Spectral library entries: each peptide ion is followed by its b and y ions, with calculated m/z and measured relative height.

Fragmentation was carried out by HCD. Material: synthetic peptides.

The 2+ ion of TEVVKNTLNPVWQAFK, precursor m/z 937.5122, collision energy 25
m/z 875.4774, Int. 1000 [y7]
m/z 1317.6949, Int. 856 [y11]
m/z 330.1660, Int. 811 [b3]
m/z 989.5203, Int. 536 [y8]
m/z 429.2344, Int. 490 [b4]
m/z 772.9328, Int. 488 [y13++]
m/z 679.3562, Int. 442 [y5]
m/z 723.3986, Int. 358 [y12++]
m/z 493.2769, Int. 242 [y4]
m/z 1102.6044, Int. 206 [y9]
m/z 822.4670, Int. 196 [y14++]
m/z 147.1128, Int. 193 [y1]
m/z 1203.6521, Int. 191 [y10]
m/z 231.0975, Int. 182 [b2]
m/z 294.1812, Int. 181 [y2]
m/z 671.3723, Int. 165 [b6]
m/z 365.2183, Int. 159 [y3]
m/z 772.4199, Int. 156 [b7]
m/z 1445.7899, Int. 143 [y12]
m/z 885.5040, Int. 143 [b8]

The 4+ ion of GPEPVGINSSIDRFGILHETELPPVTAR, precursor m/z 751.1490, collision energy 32
m/z 640.3777, Int. 1000 [y6]
m/z 155.0815, Int. 792 [b2]
m/z 906.8240, Int. 557 [y25+++]
m/z 284.1241, Int. 450 [b3]
m/z 983.5520, Int. 360 [y9]
m/z 320.6925, Int. 251 [y6++]
m/z 841.4503, Int. 225 [y23+++]
m/z 753.4617, Int. 180 [y7]
m/z 543.3250, Int. 171 [y5]
m/z 1112.5946, Int. 161 [y10]
m/z 625.3304, Int. 160 [y11++]
m/z 882.5043, Int. 140 [y8]
m/z 1176.6189, Int. 119 [y21++]
m/z 1261.6718, Int. 118 [y23++]
m/z 175.1190, Int. 90 [y1]
m/z 874.4730, Int. 89 [y24+++]
m/z 784.7484, Int. 75 [y21+++]
m/z 919.4800, Int. 65 [b26+++]
m/z 1249.6536, Int. 55 [y11]
m/z 650.3508, Int. 54 [b7]
m/z 918.5099, Int. 53 [y16++]
m/z 1119.5975, Int. 47 [y20++]
m/z 272.1661, Int. 45 [y5++]
m/z 480.2453, Int. 44 [b5]
m/z 820.4237, Int. 38 [b23+++]
m/z 820.4255, Int. 38 [b16++]
m/z 822.4431, Int. 33 [y22+++]
m/z 949.8381, Int. 33 [y26+++]
m/z 381.1768, Int. 32 [b4]
m/z 1076.0814, Int. 30 [y19++]
m/z 1032.5654, Int. 30 [y18++]
m/z 347.2037, Int. 29 [y3]
m/z 681.8724, Int. 28 [y12++]
m/z 537.2667, Int. 25 [b6]
m/z 750.3781, Int. 22 [b21+++]
m/z 1311.2059, Int. 20 [y24++]
m/z 945.4971, Int. 18 [b18++]
m/z 246.1561, Int. 17 [y2]
m/z 446.2722, Int. 16 [y4]
m/z 976.0234, Int. 15 [y17++]
m/z 651.0181, Int. 14 [y17+++]
m/z 746.7341, Int. 14 [y20+++]
m/z 707.3639, Int. 13 [b20+++]

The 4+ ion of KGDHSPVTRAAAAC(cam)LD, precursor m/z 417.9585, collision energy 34
m/z 596.3151, Int. 1000 [b12++]
m/z 134.0448, Int. 952 [y1]
m/z 631.8336, Int. 853 [b13++]
m/z 560.7965, Int. 305 [b11++]
m/z 438.2096, Int. 228 [b4]
m/z 397.8792, Int. 196 [b12+++]
m/z 525.2416, Int. 171 [b5]
m/z 361.1850, Int. 153 [b7++]
m/z 301.1506, Int. 133 [b3]
m/z 247.1288, Int. 106 [y2]
m/z 374.2001, Int. 74 [b11+++]
m/z 711.8489, Int. 71 [b14++]
m/z 489.7594, Int. 71 [b9++]
m/z 263.1244, Int. 69 [b5++]
m/z 421.5582, Int. 65 [b13+++]
m/z 721.3628, Int. 61 [b7]
m/z 219.6084, Int. 51 [b4++]
m/z 186.1237, Int. 28 [b2]

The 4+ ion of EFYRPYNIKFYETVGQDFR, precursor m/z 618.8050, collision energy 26
m/z 622.2944, Int. 1000 [y5]
m/z 437.2143, Int. 190 [y3]
m/z 322.1874, Int. 182 [y2]
m/z 876.4250, Int. 153 [b13++]
m/z 565.2729, Int. 143 [y4]
m/z 721.3628, Int. 124 [y6]
m/z 1083.5258, Int. 80 [b8]
m/z 311.6508, Int. 78 [y5++]
m/z 732.7006, Int. 59 [y17+++]
m/z 361.1850, Int. 54 [y6++]
m/z 283.1401, Int. 48 [y4++]
m/z 825.9012, Int. 39 [b12++]
m/z 175.1190, Int. 35 [y1]
m/z 822.4105, Int. 27 [y7]
m/z 277.1183, Int. 25 [b2]
m/z 679.8482, Int. 17 [b10++]
m/z 970.4418, Int. 16 [b7]
m/z 925.9592, Int. 16 [b14++]
m/z 606.3140, Int. 16 [b9++]
m/z 1211.6207, Int. 14 [b9]
m/z 678.3462, Int. 14 [y16+++]
m/z 440.1816, Int. 14 [b3]
m/z 781.7234, Int. 12 [y18+++]
m/z 584.6191, Int. 11 [b13+++]
m/z 856.3988, Int. 9 [b6]
m/z 761.3799, Int. 8 [b11++]
m/z 219.1108, Int. 8 [y3++]
m/z 617.6419, Int. 6 [b14+++]
m/z 411.7089, Int. 6 [y7++]

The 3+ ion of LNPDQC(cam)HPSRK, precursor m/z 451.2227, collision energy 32
m/z 562.7669, Int. 1000 [y9++]
m/z 487.2987, Int. 404 [y4]
m/z 514.2405, Int. 291 [y8++]
m/z 228.1343, Int. 225 [b2]
m/z 624.3576, Int. 188 [y5]
m/z 456.7271, Int. 103 [y7++]
m/z 619.7884, Int. 97 [y10++]
m/z 784.3882, Int. 90 [y6]
m/z 912.4468, Int. 88 [y7]
m/z 1027.4738, Int. 59 [y8]
m/z 147.1128, Int. 52 [y1]

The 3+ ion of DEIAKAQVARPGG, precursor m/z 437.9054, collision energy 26
m/z 534.3196, Int. 1000 [y11++]
m/z 477.7776, Int. 902 [y10++]
m/z 245.0768, Int. 449 [b2]
m/z 442.2591, Int. 310 [y9++]
m/z 755.4158, Int. 220 [y8]
m/z 457.2518, Int. 218 [y5]
m/z 556.3202, Int. 144 [y6]
m/z 684.3787, Int. 108 [y7]
m/z 230.1135, Int. 70 [y3]
m/z 386.2146, Int. 44 [y4]
m/z 598.8409, Int. 33 [y12++]
m/z 358.1609, Int. 22 [b3]
m/z 883.5108, Int. 18 [y9]
m/z 429.1980, Int. 8 [b4]
m/z 133.0608, Int. 8 [y2]
m/z 278.6637, Int. 7 [y6++]
m/z 378.2116, Int. 7 [y8++]
m/z 628.3301, Int. 6 [b6]
m/z 378.6980, Int. 5 [b7++]
m/z 954.5479, Int. 4 [y10]
m/z 541.8013, Int. 3 [b10++]
m/z 229.1295, Int. 2 [y5++]

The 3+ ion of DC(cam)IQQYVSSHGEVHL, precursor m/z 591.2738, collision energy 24
m/z 276.0649, Int. 1000 [b2]
m/z 692.3362, Int. 733 [y12++]
m/z 748.8782, Int. 717 [y13++]
m/z 628.3069, Int. 384 [y11++]
m/z 564.2776, Int. 337 [y10++]
m/z 132.1019, Int. 265 [y1]
m/z 433.2118, Int. 217 [y8++]
m/z 389.1489, Int. 182 [b3]
m/z 554.2933, Int. 113 [y5]
m/z 269.1608, Int. 111 [y2]
m/z 482.7460, Int. 110 [y9++]
m/z 865.4163, Int. 90 [y8]
m/z 497.2718, Int. 79 [y4]
m/z 691.3522, Int. 62 [y6]
m/z 964.4847, Int. 47 [y9]
m/z 368.2292, Int. 46 [y3]
m/z 645.2661, Int. 43 [b5]

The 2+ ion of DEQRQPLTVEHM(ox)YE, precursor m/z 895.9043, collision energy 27
m/z 740.8461, Int. 1000 [b12++]
m/z 667.3284, Int. 807 [b11++]
m/z 822.3777, Int. 567 [b13++]
m/z 1196.5906, Int. 499 [b10]
m/z 1067.5480, Int. 356 [b9]
m/z 595.2181, Int. 301 [y4]
m/z 867.4319, Int. 270 [b7]
m/z 657.2951, Int. 260 [b5]
m/z 838.3909, Int. 232 [y13++]
m/z 724.2607, Int. 216 [y5]
m/z 458.1591, Int. 182 [y3]
m/z 968.4796, Int. 176 [b8]
m/z 773.8696, Int. 163 [y12++]
m/z 924.3768, Int. 155 [y7]
m/z 1134.5135, Int. 126 [y9]
m/z 529.2365, Int. 122 [b4]
m/z 1333.6495, Int. 117 [b11]
m/z 823.3291, Int. 90 [y6]
m/z 598.7990, Int. 63 [b10++]
m/z 709.8403, Int. 28 [y11++]
m/z 484.7434, Int. 28 [b8++]

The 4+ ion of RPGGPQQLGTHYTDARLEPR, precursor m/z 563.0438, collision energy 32
m/z 371.2219, Int. 1000 [y6++]
m/z 708.3549, Int. 427 [y12++]
m/z 272.1717, Int. 420 [y2]
m/z 754.8657, Int. 327 [b14++]
m/z 593.3154, Int. 157 [b6]
m/z 721.3740, Int. 154 [b7]
m/z 764.8970, Int. 153 [y13++]
m/z 629.3204, Int. 141 [y10++]
m/z 368.2041, Int. 122 [b4]
m/z 560.7909, Int. 121 [y9++]
m/z 361.1906, Int. 115 [b7++]
m/z 660.0012, Int. 100 [b18+++]
m/z 297.1613, Int. 96 [b6++]
m/z 565.2967, Int. 86 [b11++]
m/z 679.8442, Int. 73 [y11++]
m/z 419.8827, Int. 59 [y10+++]
m/z 828.9263, Int. 56 [y14++]
m/z 992.5272, Int. 54 [b10]
m/z 254.1611, Int. 42 [b2]
m/z 646.8284, Int. 34 [b12++]
m/z 891.4796, Int. 33 [b9]
m/z 175.1190, Int. 31 [y1]
m/z 834.4581, Int. 30 [b8]
m/z 417.7327, Int. 27 [b8++]
m/z 697.3522, Int. 27 [b13++]
m/z 698.3556, Int. 26 [y19+++]
m/z 233.1321, Int. 26 [b5++]
m/z 479.2592, Int. 26 [y8++]
m/z 472.5724, Int. 25 [y12+++]
m/z 446.2434, Int. 25 [b9++]
m/z 741.4366, Int. 25 [y6]
m/z 510.2671, Int. 22 [y13+++]
m/z 514.2984, Int. 19 [y4]
m/z 453.5652, Int. 19 [y11+++]
m/z 579.2923, Int. 16 [b16+++]
m/z 496.7672, Int. 11 [b10++]
m/z 465.2568, Int. 11 [b5]
m/z 401.2143, Int. 8 [y3]
m/z 552.9532, Int. 7 [y14+++]
m/z 666.0047, Int. 6 [y18+++]
m/z 311.1826, Int. 5 [b3]
m/z 616.9870, Int. 5 [b17+++]

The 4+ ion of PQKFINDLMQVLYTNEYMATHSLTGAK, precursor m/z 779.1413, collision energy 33
m/z 885.4789, Int. 1000 [y9]
m/z 713.3940, Int. 917 [y7]
m/z 1016.5193, Int. 912 [y10]
m/z 762.3616, Int. 816 [y14++]
m/z 226.1186, Int. 730 [b2]
m/z 576.3351, Int. 704 [y6]
m/z 814.4418, Int. 703 [y8]
m/z 1179.5826, Int. 695 [y11]
m/z 843.8932, Int. 653 [y15++]
m/z 422.2216, Int. 556 [b7++]
m/z 376.2191, Int. 536 [y4]
m/z 900.4352, Int. 521 [y16++]
m/z 843.4359, Int. 480 [b7]
m/z 147.1128, Int. 476 [y1]
m/z 354.2136, Int. 435 [b3]
m/z 608.3132, Int. 413 [b10++]
m/z 275.1714, Int. 371 [y3]
m/z 956.5200, Int. 368 [b8]
m/z 711.8377, Int. 366 [y13++]
m/z 501.2820, Int. 348 [b4]
m/z 714.3894, Int. 314 [b12++]
m/z 1087.5604, Int. 303 [b9]
m/z 728.4090, Int. 295 [b6]
m/z 478.7636, Int. 292 [b8++]
m/z 614.3661, Int. 273 [b5]
m/z 590.2950, Int. 266 [y11++]
m/z 1308.6252, Int. 245 [y12]
m/z 1422.6682, Int. 233 [y13]
m/z 1523.7158, Int. 212 [y14]
m/z 489.3031, Int. 205 [y5]
m/z 544.2839, Int. 154 [b9++]
m/z 1215.6190, Int. 145 [b10]
m/z 949.9695, Int. 137 [y17++]
m/z 443.2431, Int. 133 [y9++]
m/z 654.8163, Int. 129 [y12++]
m/z 218.1499, Int. 125 [y2]
m/z 1314.6875, Int. 121 [b11]
m/z 364.7081, Int. 118 [b6++]
m/z 1686.7792, Int. 111 [y15]
m/z 407.7245, Int. 86 [y8++]
m/z 657.8474, Int. 85 [b11++]
m/z 1013.9988, Int. 81 [y18++]
m/z 963.4822, Int. 61 [y25+++]
m/z 508.7633, Int. 60 [y10++]
m/z 251.1446, Int. 50 [b4++]